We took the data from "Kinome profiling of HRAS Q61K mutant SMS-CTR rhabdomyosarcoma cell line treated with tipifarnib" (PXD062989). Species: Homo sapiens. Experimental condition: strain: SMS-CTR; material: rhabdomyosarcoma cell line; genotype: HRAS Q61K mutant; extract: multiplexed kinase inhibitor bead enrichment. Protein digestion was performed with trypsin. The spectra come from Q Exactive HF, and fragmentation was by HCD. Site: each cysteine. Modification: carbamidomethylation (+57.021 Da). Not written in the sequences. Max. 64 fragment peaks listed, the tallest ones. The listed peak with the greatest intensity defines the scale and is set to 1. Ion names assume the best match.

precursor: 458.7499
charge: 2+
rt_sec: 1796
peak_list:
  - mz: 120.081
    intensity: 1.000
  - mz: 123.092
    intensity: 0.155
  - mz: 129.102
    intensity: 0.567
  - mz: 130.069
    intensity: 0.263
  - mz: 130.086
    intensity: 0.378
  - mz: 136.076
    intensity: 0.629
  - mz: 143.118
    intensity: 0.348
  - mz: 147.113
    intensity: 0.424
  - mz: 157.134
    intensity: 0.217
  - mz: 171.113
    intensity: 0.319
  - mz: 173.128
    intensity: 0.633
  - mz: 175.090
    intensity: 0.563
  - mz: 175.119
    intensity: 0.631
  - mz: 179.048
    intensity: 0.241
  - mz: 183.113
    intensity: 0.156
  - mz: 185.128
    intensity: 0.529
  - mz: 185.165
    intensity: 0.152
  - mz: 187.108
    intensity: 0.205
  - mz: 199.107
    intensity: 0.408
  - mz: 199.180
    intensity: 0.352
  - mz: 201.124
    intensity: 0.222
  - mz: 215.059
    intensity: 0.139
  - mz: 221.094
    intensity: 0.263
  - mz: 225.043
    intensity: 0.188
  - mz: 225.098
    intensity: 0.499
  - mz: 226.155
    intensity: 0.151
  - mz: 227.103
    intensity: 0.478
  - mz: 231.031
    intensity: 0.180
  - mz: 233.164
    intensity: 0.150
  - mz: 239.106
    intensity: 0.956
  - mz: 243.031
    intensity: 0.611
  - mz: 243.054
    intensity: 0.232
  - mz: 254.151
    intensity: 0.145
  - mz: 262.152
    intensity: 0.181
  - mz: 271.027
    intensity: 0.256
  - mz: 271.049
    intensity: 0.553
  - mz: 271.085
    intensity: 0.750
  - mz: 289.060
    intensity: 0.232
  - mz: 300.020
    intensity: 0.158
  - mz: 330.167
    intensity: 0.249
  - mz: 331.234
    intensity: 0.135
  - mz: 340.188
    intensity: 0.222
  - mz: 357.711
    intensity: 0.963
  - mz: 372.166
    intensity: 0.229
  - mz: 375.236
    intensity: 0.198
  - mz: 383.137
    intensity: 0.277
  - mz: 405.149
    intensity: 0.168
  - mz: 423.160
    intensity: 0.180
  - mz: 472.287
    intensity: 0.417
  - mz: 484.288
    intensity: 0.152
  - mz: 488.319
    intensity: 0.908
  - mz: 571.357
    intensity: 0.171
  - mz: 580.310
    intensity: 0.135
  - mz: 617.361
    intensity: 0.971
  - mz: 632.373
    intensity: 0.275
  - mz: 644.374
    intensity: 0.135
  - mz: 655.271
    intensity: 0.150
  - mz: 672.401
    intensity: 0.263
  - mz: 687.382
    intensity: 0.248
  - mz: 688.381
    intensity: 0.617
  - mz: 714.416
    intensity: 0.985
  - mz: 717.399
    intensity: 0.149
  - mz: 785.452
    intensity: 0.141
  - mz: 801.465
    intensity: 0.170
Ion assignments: {"y(1)+": 175.119, "y(2)+": 262.152, "y(3)+": 375.236, "y(4)+": 488.319, "y(5)+": 617.361, "y(6)+": 714.416, "y(6)++": 357.711, "y(7)+": 785.452, "a(2)+": 175.090, "int PEL": 340.188}
Top hit: MAPELISR
Certainty: almost certain, 99%
Also possible: n/a
Modified residues: none
Calculated mass: 915.4848 Da
Precursor error: +0.5 ppm
Bonds covered: 7 of 7
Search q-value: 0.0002
Protein: Serine/threonine-protein kinase PAK 4 (PAK4, O96013)
Organism: Homo sapiens
Cleavage: one end was not made by the enzyme
Order taken from the database: none